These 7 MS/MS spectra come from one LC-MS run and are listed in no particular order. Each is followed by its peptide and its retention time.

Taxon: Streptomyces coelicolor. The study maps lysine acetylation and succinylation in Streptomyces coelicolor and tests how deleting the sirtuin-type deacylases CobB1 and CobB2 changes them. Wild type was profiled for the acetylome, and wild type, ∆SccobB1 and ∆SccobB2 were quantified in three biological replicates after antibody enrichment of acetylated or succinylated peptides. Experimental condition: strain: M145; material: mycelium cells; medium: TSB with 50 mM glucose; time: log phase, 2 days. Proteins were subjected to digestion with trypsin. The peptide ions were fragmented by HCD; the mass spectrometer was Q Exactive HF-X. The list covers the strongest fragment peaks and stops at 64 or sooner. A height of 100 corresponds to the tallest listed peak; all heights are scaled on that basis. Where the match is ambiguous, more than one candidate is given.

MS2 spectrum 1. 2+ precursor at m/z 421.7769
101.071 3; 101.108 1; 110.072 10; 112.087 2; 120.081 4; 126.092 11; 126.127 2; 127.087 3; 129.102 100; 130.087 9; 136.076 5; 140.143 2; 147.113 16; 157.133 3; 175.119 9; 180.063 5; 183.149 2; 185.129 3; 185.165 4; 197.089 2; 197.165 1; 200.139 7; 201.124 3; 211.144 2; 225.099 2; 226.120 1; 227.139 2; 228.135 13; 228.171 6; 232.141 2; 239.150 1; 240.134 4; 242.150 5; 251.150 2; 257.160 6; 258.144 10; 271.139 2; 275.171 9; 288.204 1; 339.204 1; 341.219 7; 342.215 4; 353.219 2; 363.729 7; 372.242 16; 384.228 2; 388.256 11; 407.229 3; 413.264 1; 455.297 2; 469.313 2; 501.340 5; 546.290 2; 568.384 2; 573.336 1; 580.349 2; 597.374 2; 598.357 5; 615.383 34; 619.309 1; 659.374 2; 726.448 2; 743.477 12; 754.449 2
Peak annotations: [(147.113, "y(1) +K"), (275.171, "y(2) +Q"), (388.256, "y(3) +L"), (501.340, "y(4) +I"), (615.383, "y(5) +N"), (743.477, "y(6) +K"), (372.242, "y(6)²⁺"), (228.171, "b(2) +VK"), (342.215, "b(3) +N"), (455.297, "b(4) +I"), (568.384, "b(5) +L"), (129.102, "y(1)-H2O"), (130.087, "y(1)-NH3"), (257.160, "y(2)-H2O"), (258.144, "y(2)-NH3"), (598.357, "y(5)-NH3"), (726.448, "y(6)-NH3"), (363.729, "y(6)-NH3²⁺"), (211.144, "b(2)-NH3"), (413.264, "precursor-NH3²⁺"), (341.219, "internal NIL"), (469.313, "internal KNIL"), (101.071, "immonium Q"), (101.108, "immonium K")]
Interpretation: VKNILQK
Probability: 99%
Recorded at 9.0 min

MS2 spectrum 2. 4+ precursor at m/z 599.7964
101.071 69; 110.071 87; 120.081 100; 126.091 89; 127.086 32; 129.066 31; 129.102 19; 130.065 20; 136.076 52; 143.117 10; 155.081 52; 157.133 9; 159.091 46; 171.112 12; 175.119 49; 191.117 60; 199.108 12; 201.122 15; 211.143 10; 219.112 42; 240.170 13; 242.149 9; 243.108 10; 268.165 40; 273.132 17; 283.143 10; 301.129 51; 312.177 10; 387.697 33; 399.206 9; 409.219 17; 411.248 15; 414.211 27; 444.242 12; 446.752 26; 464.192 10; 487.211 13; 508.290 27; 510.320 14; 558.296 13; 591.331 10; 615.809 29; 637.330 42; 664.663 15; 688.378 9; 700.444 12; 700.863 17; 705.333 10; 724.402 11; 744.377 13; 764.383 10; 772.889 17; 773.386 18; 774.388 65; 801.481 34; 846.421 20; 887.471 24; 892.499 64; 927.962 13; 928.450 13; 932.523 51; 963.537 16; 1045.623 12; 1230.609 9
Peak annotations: [(175.119, "y(1) +R"), (409.219, "y(3) +YA"), (508.290, "y(4) +V"), (637.330, "y(5) +E"), (774.388, "y(6) +H"), (387.697, "y(6)²⁺"), (887.471, "y(7) +L"), (444.242, "y(7)²⁺"), (558.296, "y(9)²⁺ +DL"), (1230.609, "y(10) +D"), (615.809, "y(10)²⁺"), (700.863, "y(11)²⁺ +K(ac)"), (744.377, "y(12)²⁺ +S"), (772.889, "y(13)²⁺ +G"), (846.421, "y(14)²⁺ +F"), (927.962, "y(15)²⁺ +Y"), (664.663, "y(16)³⁺ +H"), (129.066, "b(2) +GA"), (242.149, "b(3) +L"), (705.333, "b(6) +YHY"), (764.383, "y(13)-NH3²⁺"), (101.071, "a(2)"), (273.132, "internal YH-CO"), (301.129, "internal YH"), (414.211, "internal LYH"), (464.192, "internal YHY"), (110.071, "immonium H"), (120.081, "immonium F"), (126.091, "immonium K(ac)-NH3"), (136.076, "immonium Y"), (143.117, "immonium K(ac)"), (773.386, "y(13)²⁺ 13C")]
Interpretation: GALYHYFGSK(ac)DDLLHEVYAR
Probability: 99%
Recorded at 36.2 min

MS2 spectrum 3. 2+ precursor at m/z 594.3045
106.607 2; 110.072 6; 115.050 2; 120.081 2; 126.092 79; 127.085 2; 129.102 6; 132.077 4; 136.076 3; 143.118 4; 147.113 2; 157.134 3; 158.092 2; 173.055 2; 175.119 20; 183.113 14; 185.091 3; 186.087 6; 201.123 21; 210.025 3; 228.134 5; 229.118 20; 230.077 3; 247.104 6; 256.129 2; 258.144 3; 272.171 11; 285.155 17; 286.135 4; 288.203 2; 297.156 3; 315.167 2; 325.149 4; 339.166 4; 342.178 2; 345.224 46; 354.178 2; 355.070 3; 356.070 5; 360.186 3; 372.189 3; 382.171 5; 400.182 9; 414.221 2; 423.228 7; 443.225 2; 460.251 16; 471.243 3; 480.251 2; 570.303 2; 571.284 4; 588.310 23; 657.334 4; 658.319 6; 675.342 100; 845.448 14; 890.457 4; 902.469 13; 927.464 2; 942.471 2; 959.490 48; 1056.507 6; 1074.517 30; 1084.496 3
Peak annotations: [(175.119, "y(1) +R"), (288.203, "y(2) +L"), (345.224, "y(3) +G"), (460.251, "y(4) +D"), (588.310, "y(5) +Q"), (675.342, "y(6) +S"), (845.448, "y(7) +K(ac)"), (423.228, "y(7)²⁺"), (902.469, "y(8) +G"), (959.490, "y(9) +G"), (480.251, "y(9)²⁺"), (1074.517, "y(10) +D"), (229.118, "b(2) +LD"), (158.092, "y(1)-NH3"), (443.225, "y(4)-NH3"), (570.303, "y(5)-H2O"), (571.284, "y(5)-NH3"), (657.334, "y(6)-H2O"), (658.319, "y(6)-NH3"), (414.221, "y(7)-H2O²⁺"), (942.471, "y(9)-NH3"), (471.243, "y(9)-H2O²⁺"), (1056.507, "y(10)-H2O"), (325.149, "b(4)-H2O"), (201.123, "a(2)"), (258.144, "a(3)"), (115.050, "internal GG"), (173.055, "internal DG"), (228.134, "internal GK(ac)"), (230.077, "internal DGG"), (285.155, "internal GGK(ac)"), (297.156, "internal GK(ac)S-H2O"), (315.167, "internal GK(ac)S"), (372.189, "internal GGK(ac)S"), (400.182, "internal DGGK(ac)"), (126.092, "immonium K(ac)-NH3"), (143.118, "immonium K(ac)")]
Interpretation: LDGGK(ac)SQDGLR
Probability: 99%
Recorded at 6.3 min

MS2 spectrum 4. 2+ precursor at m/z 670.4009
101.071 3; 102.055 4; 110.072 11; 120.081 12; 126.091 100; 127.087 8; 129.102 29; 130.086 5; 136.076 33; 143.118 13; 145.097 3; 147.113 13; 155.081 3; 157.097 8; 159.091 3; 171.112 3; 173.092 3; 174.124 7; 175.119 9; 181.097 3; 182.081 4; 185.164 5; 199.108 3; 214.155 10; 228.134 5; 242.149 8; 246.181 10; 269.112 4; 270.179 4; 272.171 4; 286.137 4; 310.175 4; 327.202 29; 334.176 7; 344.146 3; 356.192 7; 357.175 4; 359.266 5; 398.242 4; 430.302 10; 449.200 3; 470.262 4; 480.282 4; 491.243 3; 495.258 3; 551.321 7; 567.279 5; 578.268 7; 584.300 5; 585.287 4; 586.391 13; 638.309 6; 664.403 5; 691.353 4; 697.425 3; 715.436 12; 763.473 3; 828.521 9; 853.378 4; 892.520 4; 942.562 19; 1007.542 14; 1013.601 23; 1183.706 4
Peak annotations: [(147.113, "y(1) +K"), (246.181, "y(2) +V"), (359.266, "y(3) +I"), (430.302, "y(4) +A"), (586.391, "y(6) +GV"), (715.436, "y(7) +E"), (828.521, "y(8) +L"), (942.562, "y(9) +N"), (1013.601, "y(10) +A"), (1183.706, "y(11) +K(ac)"), (157.097, "b(2) +GV"), (327.202, "b(3) +K(ac)"), (398.242, "b(4) +A"), (130.086, "y(1)-NH3"), (697.425, "y(7)-H2O"), (310.175, "b(3)-NH3"), (495.258, "b(5)-NH3"), (129.102, "a(2)"), (228.134, "internal GVA"), (356.192, "internal K(ac)AN"), (357.175, "internal NLE"), (102.055, "immonium E"), (126.091, "immonium K(ac)-NH3"), (143.118, "immonium K(ac)")]
Interpretation: GVK(ac)ANLEGVAIVK
Probability: 99%
Recorded at 26.5 min

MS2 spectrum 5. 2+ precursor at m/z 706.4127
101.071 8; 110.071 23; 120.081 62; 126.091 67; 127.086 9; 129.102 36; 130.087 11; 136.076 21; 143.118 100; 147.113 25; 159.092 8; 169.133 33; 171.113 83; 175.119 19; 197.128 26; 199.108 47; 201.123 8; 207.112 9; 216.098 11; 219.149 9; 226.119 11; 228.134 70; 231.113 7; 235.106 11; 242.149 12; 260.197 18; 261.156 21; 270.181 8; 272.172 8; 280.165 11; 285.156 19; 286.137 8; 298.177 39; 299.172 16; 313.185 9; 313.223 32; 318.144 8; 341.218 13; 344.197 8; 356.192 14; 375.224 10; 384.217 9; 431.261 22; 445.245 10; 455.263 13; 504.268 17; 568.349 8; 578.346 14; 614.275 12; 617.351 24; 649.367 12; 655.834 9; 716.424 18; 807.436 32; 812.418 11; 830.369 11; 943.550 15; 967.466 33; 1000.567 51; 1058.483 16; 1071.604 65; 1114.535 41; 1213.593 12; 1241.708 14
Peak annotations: [(147.113, "y(1) +K"), (260.197, "y(2) +I"), (375.224, "y(3) +D"), (504.268, "y(4) +E"), (617.351, "y(5) +I"), (716.424, "y(6) +V"), (943.550, "y(8) +GK(ac)"), (1000.567, "y(9) +G"), (1071.604, "y(10) +A"), (1241.708, "y(12) +GI"), (171.113, "b(2) +AV"), (228.134, "b(3) +G"), (341.218, "b(4) +I"), (129.102, "y(1)-H2O"), (130.087, "y(1)-NH3"), (143.118, "a(2)"), (313.223, "a(4)"), (242.149, "internal GIA"), (270.181, "internal VGI"), (285.156, "internal GGK(ac)"), (299.172, "internal GIAG"), (356.192, "internal AGGK(ac)"), (126.091, "immonium K(ac)-NH3")]
Interpretation: AVGIAGGK(ac)VIEDIK
Probability: 99%
Recorded at 27.5 min

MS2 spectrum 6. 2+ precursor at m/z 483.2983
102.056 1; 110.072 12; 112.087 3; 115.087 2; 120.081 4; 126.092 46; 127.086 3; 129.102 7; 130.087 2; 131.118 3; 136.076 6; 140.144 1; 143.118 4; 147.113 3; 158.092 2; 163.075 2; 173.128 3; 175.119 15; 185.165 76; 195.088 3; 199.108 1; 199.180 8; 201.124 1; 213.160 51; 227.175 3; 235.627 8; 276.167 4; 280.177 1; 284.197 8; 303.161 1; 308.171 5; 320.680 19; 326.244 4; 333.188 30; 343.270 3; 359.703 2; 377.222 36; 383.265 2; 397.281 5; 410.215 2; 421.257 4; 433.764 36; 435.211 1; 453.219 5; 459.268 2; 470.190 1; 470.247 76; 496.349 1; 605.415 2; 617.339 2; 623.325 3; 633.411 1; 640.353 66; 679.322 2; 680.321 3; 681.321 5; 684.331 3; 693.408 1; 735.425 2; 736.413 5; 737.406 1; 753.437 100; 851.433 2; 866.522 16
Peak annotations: [(175.119, "y(1) +R"), (276.167, "y(2) +T"), (333.188, "y(3) +G"), (470.247, "y(4) +H"), (235.627, "y(4)²⁺"), (640.353, "y(5) +K(ac)"), (320.680, "y(5)²⁺"), (753.437, "y(6) +L"), (377.222, "y(6)²⁺"), (866.522, "y(7) +L"), (433.764, "y(7)²⁺"), (213.160, "b(2) +VL"), (326.244, "b(3) +L"), (496.349, "b(4) +K(ac)"), (633.411, "b(5) +H"), (158.092, "y(1)-NH3"), (453.219, "y(4)-NH3"), (623.325, "y(5)-NH3"), (735.425, "y(6)-H2O"), (736.413, "y(6)-NH3"), (185.165, "a(2)"), (605.415, "a(5)"), (195.088, "internal HG"), (199.180, "internal LL-CO"), (227.175, "internal LL"), (280.177, "internal K(ac)H-CO"), (284.197, "internal LK(ac)"), (308.171, "internal K(ac)H"), (397.281, "internal LLK(ac)"), (421.257, "internal LK(ac)H"), (110.072, "immonium H"), (112.087, "immonium R-NH3"), (126.092, "immonium K(ac)-NH3"), (143.118, "immonium K(ac)")]
Interpretation: VLLK(ac)HGTR
Probability: 99%
Recorded at 5.7 min

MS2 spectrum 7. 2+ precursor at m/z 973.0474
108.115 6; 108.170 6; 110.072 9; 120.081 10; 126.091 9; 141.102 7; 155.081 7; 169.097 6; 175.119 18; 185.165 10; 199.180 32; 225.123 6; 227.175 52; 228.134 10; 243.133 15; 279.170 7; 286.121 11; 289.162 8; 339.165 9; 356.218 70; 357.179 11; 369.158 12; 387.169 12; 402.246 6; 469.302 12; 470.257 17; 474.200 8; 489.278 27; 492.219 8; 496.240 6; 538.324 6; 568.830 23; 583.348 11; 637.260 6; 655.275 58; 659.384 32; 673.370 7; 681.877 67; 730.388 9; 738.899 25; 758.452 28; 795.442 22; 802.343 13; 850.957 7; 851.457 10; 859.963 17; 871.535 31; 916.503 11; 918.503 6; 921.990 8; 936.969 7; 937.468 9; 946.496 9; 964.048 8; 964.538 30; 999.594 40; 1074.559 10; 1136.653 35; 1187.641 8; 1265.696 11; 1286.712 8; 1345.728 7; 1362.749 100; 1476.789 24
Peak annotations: [(175.119, "y(1) +R"), (289.162, "y(2) +N"), (402.246, "y(3) +L"), (489.278, "y(4) +S"), (659.384, "y(5) +K(ac)"), (758.452, "y(6) +V"), (871.535, "y(7) +L"), (999.594, "y(8) +Q"), (1136.653, "y(9) +H"), (568.830, "y(9)²⁺"), (1265.696, "y(10) +E"), (1362.749, "y(11) +P"), (681.877, "y(11)²⁺"), (1476.789, "y(12) +N"), (738.899, "y(12)²⁺"), (795.442, "y(13)²⁺ +L"), (859.963, "y(14)²⁺ +E"), (916.503, "y(15)²⁺ +L"), (227.175, "b(2) +IL"), (356.218, "b(3) +E"), (469.302, "b(4) +L"), (583.348, "b(5) +N"), (946.496, "b(8) +PEH"), (1074.559, "b(9) +Q"), (1187.641, "b(10) +L"), (1286.712, "b(11) +V"), (1345.728, "y(11)-NH3"), (673.370, "y(11)-NH3²⁺"), (730.388, "y(12)-NH3²⁺"), (850.957, "y(14)-H2O²⁺"), (851.457, "y(14)-NH3²⁺"), (199.180, "a(2)"), (918.503, "a(8)"), (964.048, "precursor-H2O²⁺"), (964.538, "precursor-NH3²⁺"), (225.123, "internal LE-H2O"), (228.134, "internal LN"), (243.133, "internal LE"), (339.165, "internal ELN-H2O"), (357.179, "internal ELN"), (470.257, "internal LELN"), (492.219, "internal PEHQ"), (110.072, "immonium H"), (126.091, "immonium K(ac)-NH3")]
Interpretation: ILELNPEHQLVK(ac)SLNR
Probability: 99%
Recorded at 30.7 min